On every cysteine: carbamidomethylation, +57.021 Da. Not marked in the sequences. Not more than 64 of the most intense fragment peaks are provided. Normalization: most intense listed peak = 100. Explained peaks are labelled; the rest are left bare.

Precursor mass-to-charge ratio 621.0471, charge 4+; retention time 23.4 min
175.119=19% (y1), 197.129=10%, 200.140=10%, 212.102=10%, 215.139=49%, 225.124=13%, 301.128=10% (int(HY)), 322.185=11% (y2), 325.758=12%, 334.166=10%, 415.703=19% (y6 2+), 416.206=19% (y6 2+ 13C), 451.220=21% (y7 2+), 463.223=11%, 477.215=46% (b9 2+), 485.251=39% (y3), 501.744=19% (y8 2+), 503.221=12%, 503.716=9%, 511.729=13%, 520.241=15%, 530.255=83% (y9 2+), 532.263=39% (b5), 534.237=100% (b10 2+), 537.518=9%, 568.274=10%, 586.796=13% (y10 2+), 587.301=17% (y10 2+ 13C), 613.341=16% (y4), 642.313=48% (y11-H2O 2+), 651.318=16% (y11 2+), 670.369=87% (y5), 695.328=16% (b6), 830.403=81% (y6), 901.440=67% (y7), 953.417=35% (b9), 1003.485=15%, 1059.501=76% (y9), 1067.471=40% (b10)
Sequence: TGVHHYSGNNIELGTACGKYFR (near certain)
Modified residues: only the fixed ones
Backbone bonds with an ion: 15 of 21
Order not fixed by the main ion series: T1-H5, S7-N9

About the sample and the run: The sample comes from Salmo salar. Sample conditions: material: skin mucus; time: 7 weeks of feeding. Digestion of the proteins employed trypsin. Acquired on Q Exactive with HCD.